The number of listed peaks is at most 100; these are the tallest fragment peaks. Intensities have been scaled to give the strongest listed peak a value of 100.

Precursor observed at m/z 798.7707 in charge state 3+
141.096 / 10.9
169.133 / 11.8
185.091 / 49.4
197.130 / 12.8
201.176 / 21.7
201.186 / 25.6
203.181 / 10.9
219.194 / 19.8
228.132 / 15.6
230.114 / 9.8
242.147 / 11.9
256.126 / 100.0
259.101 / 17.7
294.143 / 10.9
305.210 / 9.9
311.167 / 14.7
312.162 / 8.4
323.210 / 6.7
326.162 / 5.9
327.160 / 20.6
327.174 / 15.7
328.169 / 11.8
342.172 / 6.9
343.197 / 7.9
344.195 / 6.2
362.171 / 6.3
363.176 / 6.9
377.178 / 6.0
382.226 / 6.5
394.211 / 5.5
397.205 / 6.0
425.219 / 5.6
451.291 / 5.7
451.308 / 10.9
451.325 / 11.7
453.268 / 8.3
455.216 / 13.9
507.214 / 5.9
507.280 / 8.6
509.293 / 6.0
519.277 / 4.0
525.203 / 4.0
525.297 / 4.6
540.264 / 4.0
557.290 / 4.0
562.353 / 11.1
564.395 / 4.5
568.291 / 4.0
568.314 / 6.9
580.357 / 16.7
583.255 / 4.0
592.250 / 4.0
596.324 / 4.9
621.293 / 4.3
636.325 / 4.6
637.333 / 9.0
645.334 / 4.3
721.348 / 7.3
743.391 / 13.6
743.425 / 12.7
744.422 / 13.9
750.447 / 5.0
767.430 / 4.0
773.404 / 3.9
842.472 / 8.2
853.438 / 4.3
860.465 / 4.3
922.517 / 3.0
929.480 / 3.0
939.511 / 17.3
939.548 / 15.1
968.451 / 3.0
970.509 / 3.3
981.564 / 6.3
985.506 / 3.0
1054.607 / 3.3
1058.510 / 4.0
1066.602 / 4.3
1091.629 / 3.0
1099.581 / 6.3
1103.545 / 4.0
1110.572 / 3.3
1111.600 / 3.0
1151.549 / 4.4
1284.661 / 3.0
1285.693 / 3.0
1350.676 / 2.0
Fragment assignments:
y1 +K(+304.21): 451.325
y2 +E: 580.357
y3 +Y: 743.425
y5 +PV: 939.548
b2 +(+42.01)-AA: 185.091
b3 +A: 256.126
b4 +A: 327.160
b5 +Q: 455.216
b6 +L: 568.314
b13: 1284.661
y2-H2O: 562.353
y5-NH3: 922.517
b7-H2O: 637.333
a3: 228.132
internal SGN: 259.101
internal LTQ: 343.197
tag ion: 305.210
Leading candidate: (+42.01)-AAAAQLSLTQLSSGNPVYEK(+304.21)
Probability: 0.99
Modifications: acetylation on the N-terminus and an iTRAQ 8-plex tag on K20
Calculated monoisotopic mass: 2393.2745 Da
Protein: Epidermal growth factor receptor pathway substrate 15 (Eps15, A0A8I5YC99)
Protein positions: 2-21
Protein's organism: Rattus norvegicus

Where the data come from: The analysed material came from Rattus norvegicus. Recorded for this sample: strain: Sprague-Dawley; material: whole brain tissue; time: 24 h after surgery; mixed groups: cecal ligation and puncture sepsis and sham surgery. The peptides result from digestion with trypsin. The mass spectrometer used for acquisition was TripleTOF 5600.